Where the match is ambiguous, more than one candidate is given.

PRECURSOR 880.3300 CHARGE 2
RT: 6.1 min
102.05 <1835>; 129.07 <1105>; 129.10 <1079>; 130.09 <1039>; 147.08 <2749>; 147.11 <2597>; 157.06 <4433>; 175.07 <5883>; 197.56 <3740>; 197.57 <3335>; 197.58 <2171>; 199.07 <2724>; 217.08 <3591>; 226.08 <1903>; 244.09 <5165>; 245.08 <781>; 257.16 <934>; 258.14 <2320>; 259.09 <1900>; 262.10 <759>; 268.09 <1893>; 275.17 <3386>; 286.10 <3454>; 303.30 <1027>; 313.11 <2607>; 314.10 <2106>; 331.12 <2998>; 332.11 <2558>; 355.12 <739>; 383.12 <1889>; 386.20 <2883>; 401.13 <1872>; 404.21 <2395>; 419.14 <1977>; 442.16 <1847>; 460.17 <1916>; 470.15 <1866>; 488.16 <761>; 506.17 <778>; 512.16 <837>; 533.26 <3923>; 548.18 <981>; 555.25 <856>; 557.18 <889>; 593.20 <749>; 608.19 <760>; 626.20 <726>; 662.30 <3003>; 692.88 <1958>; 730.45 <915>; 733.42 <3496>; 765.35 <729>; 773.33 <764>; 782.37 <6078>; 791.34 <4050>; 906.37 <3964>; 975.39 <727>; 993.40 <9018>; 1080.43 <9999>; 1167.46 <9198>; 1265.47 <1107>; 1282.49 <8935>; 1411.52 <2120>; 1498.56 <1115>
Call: SSSSEDSSSDEEEEQK
Match confidence: 99%
Precursor mass error: -5.5 ppm
Protein: Nucleolar and coiled-body phosphoprotein 1 (NOLC1, Q14978)
Position in protein: 264-279
Protein's organism: Homo sapiens
Neutral mass: 1758.645 Da
Stretches of unproven order: S4-E5
Peak annotations:
102.05 <1835> [Imm-E]; 129.07 <1105> [?]; 129.10 <1079> [y(1)-H2O]; 130.09 <1039> [y(1)-NH3]; 147.08 <2749> [a(2)]; 147.11 <2597> [y(1)]; 157.06 <4433> [b(2)-H2O]; 175.07 <5883> [b(2)]; 197.56 <3740> [?]; 197.57 <3335> [?]; 197.58 <2171> [?]; 199.07 <2724> [internal SE-H2O]; 217.08 <3591> [internal SE]; 226.08 <1903> [?]; 244.09 <5165> [b(3)-H2O]; 245.08 <781> [internal ED]; 257.16 <934> [y(2)-H2O]; 258.14 <2320> [y(2)-NH3]; 259.09 <1900> [internal EE]; 262.10 <759> [b(3)]; 268.09 <1893> [?]; 275.17 <3386> [y(2)]; 286.10 <3454> [?]; 303.30 <1027> [?]; 313.11 <2607> [?]; 314.10 <2106> [internal SED-H2O]; 331.12 <2998> [b(4)-H2O]; 332.11 <2558> [internal SED]; 355.12 <739> [?]; 383.12 <1889> [?]; 386.20 <2883> [y(3)-H2O]; 401.13 <1872> [?]; 404.21 <2395> [y(3)]; 419.14 <1977> [internal SSED]; 442.16 <1847> [?]; 460.17 <1916> [b(5)-H2O]; 470.15 <1866> [?]; 488.16 <761> [?]; 506.17 <778> [?]; 512.16 <837> [?]; 533.26 <3923> [y(4)]; 548.18 <981> [?]; 555.25 <856> [?]; 557.18 <889> [?]; 593.20 <749> [b(6)]; 608.19 <760> [?]; 626.20 <726> [?]; 662.30 <3003> [y(5)]; 692.88 <1958> [?]; 730.45 <915> [?]; 733.42 <3496> [?]; 765.35 <729> [?]; 773.33 <764> [y(6)-H2O]; 782.37 <6078> [?]; 791.34 <4050> [y(6)]; 906.37 <3964> [y(7)]; 975.39 <727> [y(8)-H2O]; 993.40 <9018> [y(8)]; 1080.43 <9999> [y(9)]; 1167.46 <9198> [y(10)]; 1265.47 <1107> [?]; 1282.49 <8935> [y(11)]; 1411.52 <2120> [?]; 1498.56 <1115> [y(13)]

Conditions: The sample is from Homo sapiens. Sample conditions: strain: HEK293; material: cells; extract: total proteome; method: SILAC labelling; fraction: 03. The digest was prepared with trypsin. Fragmentation used: HCD.